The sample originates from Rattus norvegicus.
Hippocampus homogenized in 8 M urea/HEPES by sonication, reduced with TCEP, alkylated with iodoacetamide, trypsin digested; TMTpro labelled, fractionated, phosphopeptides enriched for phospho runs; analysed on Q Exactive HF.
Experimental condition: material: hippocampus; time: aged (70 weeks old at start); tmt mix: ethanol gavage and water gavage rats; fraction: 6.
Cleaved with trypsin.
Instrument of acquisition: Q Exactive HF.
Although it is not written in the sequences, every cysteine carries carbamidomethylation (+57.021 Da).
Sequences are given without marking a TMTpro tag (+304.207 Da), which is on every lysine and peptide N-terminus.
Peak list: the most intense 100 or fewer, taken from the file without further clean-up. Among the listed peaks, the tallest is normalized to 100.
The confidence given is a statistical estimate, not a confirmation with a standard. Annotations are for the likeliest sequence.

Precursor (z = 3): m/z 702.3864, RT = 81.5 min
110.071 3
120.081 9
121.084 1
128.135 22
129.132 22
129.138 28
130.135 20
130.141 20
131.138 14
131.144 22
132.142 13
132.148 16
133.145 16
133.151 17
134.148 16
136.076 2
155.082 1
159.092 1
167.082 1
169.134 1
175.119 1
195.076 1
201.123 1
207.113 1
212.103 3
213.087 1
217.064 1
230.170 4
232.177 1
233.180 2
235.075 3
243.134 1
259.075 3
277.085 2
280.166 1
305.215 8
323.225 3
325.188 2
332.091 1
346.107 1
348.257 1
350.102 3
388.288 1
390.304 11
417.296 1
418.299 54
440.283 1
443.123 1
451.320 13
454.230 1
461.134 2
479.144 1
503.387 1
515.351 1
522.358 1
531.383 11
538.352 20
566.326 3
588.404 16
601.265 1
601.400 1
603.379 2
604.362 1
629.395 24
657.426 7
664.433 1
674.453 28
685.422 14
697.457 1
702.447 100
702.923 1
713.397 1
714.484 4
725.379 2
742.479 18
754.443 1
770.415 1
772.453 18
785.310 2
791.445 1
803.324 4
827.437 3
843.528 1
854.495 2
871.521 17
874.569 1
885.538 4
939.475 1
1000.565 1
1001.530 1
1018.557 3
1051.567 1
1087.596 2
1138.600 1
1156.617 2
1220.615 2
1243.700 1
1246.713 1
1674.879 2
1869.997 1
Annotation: immonium F (120.081), immonium F isotope (121.084), tag reporter (128.135), tag reporter (129.132), tag reporter (129.138), tag reporter (130.135), tag reporter (130.141), tag reporter (131.138), tag reporter (131.144), tag reporter (132.142), tag reporter (132.148), tag reporter (133.145), tag reporter (133.151), tag reporter (134.148), LS internal (201.123), PN internal (212.103), M(ox)S-H2O internal (217.064), M(ox)S internal (235.075), IE internal (243.134), EM(ox)-H2O internal (259.075), EM(ox) internal (277.085), intact tag (305.215), PNI internal (325.188), M(ox)SD-H2O internal (332.091), M(ox)SD internal (350.102), a1 (390.304), b1 (418.299), y1 (451.320), PNIE internal (454.230), EM(ox)SD internal (479.144), b2 (515.351), y2 (538.352), PNIEM(ox) internal (601.265), a3 (601.400), b3 (629.395), y3 (685.422), a4 (714.484), b4 (742.479), y4-H2O (754.443), y4 (772.453), a5 (843.528), b5-NH3 (854.495), b5 (871.521), y5 (885.538), y6 (1000.565), b6-NH3 (1001.530), b6 (1018.557), y7 (1087.596), b8-CH4SO (1156.617), b8 (1220.615)
Proposed peptide: IPNIEM(ox)SDLSFSK, 99%
PTMs: oxidation on M6
Formula: C81[13C]14H155N17[15N]4O29S
Calculated mass: 2104.1371 Da
Matched intensity: 68%
Bonds covered: 12 of 12
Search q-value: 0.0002
Source protein: Beta-2-microglobulin (B2m, P07151)
Protein positions: 66-78
Organism: Rattus norvegicus
Residues whose order the peaks leave open: none